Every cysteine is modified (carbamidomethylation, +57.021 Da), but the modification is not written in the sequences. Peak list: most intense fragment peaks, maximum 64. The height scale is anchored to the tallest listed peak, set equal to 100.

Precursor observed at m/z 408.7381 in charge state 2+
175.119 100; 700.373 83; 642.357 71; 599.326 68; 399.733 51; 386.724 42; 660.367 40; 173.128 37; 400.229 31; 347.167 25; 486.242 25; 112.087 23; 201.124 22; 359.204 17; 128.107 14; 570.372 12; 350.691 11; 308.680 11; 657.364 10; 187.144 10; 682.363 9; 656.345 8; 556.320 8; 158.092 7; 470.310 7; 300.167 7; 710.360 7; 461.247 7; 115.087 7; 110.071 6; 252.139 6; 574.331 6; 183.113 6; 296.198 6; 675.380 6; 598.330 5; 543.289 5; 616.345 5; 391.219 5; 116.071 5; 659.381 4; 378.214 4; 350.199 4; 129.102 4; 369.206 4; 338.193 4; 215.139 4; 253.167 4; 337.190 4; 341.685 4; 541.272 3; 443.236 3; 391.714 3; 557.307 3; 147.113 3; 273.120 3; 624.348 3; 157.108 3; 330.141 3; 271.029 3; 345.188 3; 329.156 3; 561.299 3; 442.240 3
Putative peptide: VTLRGDR (confident)
Intensity explained: 71%
Source protein: Large ribosomal subunit protein uL5 (rplE, A0A857DH85)
Species: Dehalobacter restrictus
Measured neutral mass: 815.462 Da
Stretches of unproven order: G5-D6
Peak assignments:
112.087  R-NH3 immonium
157.108  y1-H2O
158.092  y1-NH3
173.128  a2
175.119  y1
183.113  b2-H2O
187.144  internal-TL-CO
201.124  b2
215.139  internal-TL
252.139  y4 2+
273.120  y2-NH3
296.198  b3-H2O
300.167  y5-NH3 2+
308.680  y5 2+
329.156  y3-H2O
330.141  y3-NH3
347.167  y3
350.199  y6-H2O 2+
350.691  y6-NH3 2+
359.204  y6 2+
399.733  p-H2O 2+
400.229  p-NH3 2+
442.240  internal-LRGD
470.310  b4
486.242  y4-NH3
599.326  y5-NH3
624.348  b6-H2O
642.357  b6
700.373  y6-NH3

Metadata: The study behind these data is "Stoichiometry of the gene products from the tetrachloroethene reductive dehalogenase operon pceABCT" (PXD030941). The sample was sourced from Dehalobacter restrictus. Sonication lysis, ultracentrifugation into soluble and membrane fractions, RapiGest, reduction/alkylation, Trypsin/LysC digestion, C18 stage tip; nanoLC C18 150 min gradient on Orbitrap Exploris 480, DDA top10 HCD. Digest: trypsin. Instrument = Orbitrap Exploris 480; fragmentation = HCD.